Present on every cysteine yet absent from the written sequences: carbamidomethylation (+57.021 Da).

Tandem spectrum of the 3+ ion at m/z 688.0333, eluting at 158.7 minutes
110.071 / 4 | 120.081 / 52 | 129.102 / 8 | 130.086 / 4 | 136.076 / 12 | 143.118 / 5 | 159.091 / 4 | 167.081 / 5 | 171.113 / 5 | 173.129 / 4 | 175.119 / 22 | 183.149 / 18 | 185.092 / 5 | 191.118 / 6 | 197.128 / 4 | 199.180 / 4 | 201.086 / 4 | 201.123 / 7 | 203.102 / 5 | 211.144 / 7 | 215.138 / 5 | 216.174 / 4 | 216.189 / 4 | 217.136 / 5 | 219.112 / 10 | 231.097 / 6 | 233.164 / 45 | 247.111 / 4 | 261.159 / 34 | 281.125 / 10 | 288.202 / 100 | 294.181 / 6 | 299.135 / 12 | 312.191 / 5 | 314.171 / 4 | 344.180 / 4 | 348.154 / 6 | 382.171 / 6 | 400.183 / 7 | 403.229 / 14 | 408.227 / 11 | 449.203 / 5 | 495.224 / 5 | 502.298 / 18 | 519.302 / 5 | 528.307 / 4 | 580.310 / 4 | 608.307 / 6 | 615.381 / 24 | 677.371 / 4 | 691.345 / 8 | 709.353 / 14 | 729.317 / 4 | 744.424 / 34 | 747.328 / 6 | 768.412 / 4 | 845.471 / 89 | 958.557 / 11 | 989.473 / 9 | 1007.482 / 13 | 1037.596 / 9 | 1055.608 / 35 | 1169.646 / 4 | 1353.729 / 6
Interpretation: LFFAETPSNPLTELVDIR 0.99
Modified residues: none
Molecular formula: C95H148N22O29
Precursor mass error: -0.1 ppm
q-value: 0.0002
Order not fixed by the main ion series: L1-F2, A4-E5, P7-S8
Matched peaks: y1+ 175.119, y2+ 288.202, y3+ 403.229, y4+ 502.298, y5+ 615.381, y6+ 744.424, y7+ 845.471, y8+ 958.557, y9+ 1055.608, y9++ 528.307, y10+ 1169.646, y12+ 1353.729, y12++ 677.371, b2+ 261.159, b3+ 408.227, b5+ 608.307, b6+ 709.353, b9+ 1007.482, y9-H2O+ 1037.596, y9-H2O++ 519.302, b6-H2O+ 691.345, b9-H2O+ 989.473, a2+ 233.164, a5+ 580.310, internal PS-H2O 167.081, internal PL-CO 183.149, internal PS 185.092, internal FA-CO 191.118, internal LT-H2O 197.128, internal AE 201.086, internal ET-CO 203.102, internal PL 211.144, internal LT 215.138, internal FA 219.112, internal ET 231.097, internal PSN-H2O 281.125, internal PLT-H2O 294.181, internal PSN 299.135, internal PLT 312.191, internal LTE 344.180, internal FAE 348.154, internal TPSN 400.183, internal FAET 449.203, internal FFAE 495.224, imm(F) 120.081

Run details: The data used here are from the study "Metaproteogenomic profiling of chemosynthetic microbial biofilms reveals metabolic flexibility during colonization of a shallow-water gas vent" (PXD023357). Sample conditions: organism: microbial mat metagenome (Epsilon- and Gammaproteobacteria); material: filamentous microbial biofilm; setting: shallow-water marine gas vent, about 3 m depth; extract: total protein, Laemmli buffer and urea, in-gel trypsin digest; method: label-free nanoLC-MS/MS, C18, Q Exactive HF, data-dependent acquisition. The protein sample was treated with trypsin for digestion.